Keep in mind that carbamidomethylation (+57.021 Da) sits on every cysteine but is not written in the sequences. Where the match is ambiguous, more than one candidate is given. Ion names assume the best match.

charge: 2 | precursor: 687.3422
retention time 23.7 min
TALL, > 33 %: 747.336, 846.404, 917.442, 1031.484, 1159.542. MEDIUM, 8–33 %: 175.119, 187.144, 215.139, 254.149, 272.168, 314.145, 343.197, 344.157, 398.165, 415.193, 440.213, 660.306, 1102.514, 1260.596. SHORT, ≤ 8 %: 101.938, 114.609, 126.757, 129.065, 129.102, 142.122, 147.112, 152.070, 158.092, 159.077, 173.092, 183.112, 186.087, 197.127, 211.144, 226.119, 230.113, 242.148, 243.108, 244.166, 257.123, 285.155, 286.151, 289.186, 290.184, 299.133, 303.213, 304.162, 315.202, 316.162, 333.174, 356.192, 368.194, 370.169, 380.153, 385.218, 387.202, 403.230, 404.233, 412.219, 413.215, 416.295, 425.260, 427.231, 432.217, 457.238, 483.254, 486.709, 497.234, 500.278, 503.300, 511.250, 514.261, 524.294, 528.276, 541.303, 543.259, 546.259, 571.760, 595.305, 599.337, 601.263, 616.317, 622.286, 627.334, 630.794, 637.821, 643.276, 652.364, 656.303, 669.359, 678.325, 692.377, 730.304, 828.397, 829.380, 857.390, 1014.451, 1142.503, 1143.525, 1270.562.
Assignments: 129.065: int. GA, 158.092: y1-NH3, 159.077: int. TG, 175.119: y1, 186.087: int. AN, 187.144: a2, 197.127: b2-H2O, 215.139: b2, 230.113: int. TGA, 243.108: int. NQ, 244.166: a3, 254.149: b3-H2O, 257.123: int. ANA, 285.155: int. NAV, 286.151: y2-H2O, 304.162: y2, 314.145: int. GANA, 315.202: a4, 343.197: b4, 344.157: int. TGAN, 356.192: int. ANAV, 415.193: y3-NH3, 432.217: y3, 440.213: b5-NH3, 457.238: b5, 500.278: a6, 511.250: b6-NH3, 528.276: b6, 543.259: y10-NH3++, 546.259: y4, 571.760: y11-NH3++, 622.286: y12-NH3++, 630.794: y12++, 643.276: y5-NH3, 660.306: y5, 678.325: p-H2O++, 730.304: y6-NH3, 747.336: y6, 828.397: y7-H2O, 829.380: y7-NH3, 846.404: y7, 917.442: y8, 1014.451: y9-NH3, 1031.484: y9, 1102.514: y10, 1142.503: y11-NH3, 1159.542: y11, 1260.596: y12
Interpretation: ITGANAVSNNQER
Estimated probability: 99%
Next best: n/a
Modifications: none
Theoretical neutral mass: 1372.6695 Da
Explained intensity: 76%
Protein: Protein kinase domain-containing protein (AXG93_812s1010, A0A176W079)
Taxon: Marchantia polymorpha
Observed mass: 1372.670 Da
Residues whose order the peaks leave open: none

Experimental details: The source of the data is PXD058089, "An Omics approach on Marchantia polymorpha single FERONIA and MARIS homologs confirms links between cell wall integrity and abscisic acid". Material from Marchantia polymorpha was analysed. The sample: run type: fraction series; material: thallus with rhizoids; pooled conditions: Tak-1, Tak-2, Mpfer-1, Mpmri-1; extract: strong cation exchange fractionation; fraction: SCX fraction 5. Digestion of the proteins employed trypsin. Mass spectrometer Q Exactive Plus, fragmentation HCD.